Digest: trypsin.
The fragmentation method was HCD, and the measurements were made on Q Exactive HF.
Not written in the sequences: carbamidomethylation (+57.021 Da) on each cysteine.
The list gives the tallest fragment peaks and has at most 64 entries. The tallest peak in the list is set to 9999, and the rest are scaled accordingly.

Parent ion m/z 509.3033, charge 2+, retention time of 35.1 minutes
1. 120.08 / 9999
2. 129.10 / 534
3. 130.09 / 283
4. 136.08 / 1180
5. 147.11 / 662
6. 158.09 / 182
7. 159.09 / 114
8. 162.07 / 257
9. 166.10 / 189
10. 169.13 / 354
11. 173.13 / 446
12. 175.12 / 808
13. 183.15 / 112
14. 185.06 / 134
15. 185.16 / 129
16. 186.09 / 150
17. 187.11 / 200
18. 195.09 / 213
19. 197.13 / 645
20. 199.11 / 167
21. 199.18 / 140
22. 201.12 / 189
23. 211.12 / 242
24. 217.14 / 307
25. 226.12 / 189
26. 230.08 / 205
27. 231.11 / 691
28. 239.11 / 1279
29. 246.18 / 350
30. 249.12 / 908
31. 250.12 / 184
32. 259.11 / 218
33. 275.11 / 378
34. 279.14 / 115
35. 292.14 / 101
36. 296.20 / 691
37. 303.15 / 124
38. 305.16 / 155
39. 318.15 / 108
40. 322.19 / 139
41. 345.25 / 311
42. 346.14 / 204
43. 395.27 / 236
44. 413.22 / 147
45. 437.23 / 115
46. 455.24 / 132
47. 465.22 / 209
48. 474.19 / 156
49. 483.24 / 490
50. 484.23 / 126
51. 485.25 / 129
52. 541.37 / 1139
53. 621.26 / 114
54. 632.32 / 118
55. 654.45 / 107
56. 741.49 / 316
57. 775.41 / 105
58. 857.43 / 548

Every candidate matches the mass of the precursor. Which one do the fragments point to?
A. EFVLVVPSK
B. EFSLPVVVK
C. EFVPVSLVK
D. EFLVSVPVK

Best fit: B
b and y ions matched: 2 for A, 6 for B, 3 for C and 3 for D.

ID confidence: secure, 99%
What each peak is: 120.08 [Imm-F], 129.10 [y1-H2O], 130.09 [y1-NH3], 147.11 [y1], 169.13 [int. PV-CO], 173.13 [int. SL-CO], 197.13 [int. PV], 201.12 [int. SL], 246.18 [y2], 249.12 [a2], 259.11 [b2-H2O], 296.20 [int. PVV], 345.25 [y3], 346.14 [b3-H2O], 395.27 [int. PVVV], 541.37 [y5], 654.45 [y6], 741.49 [y7]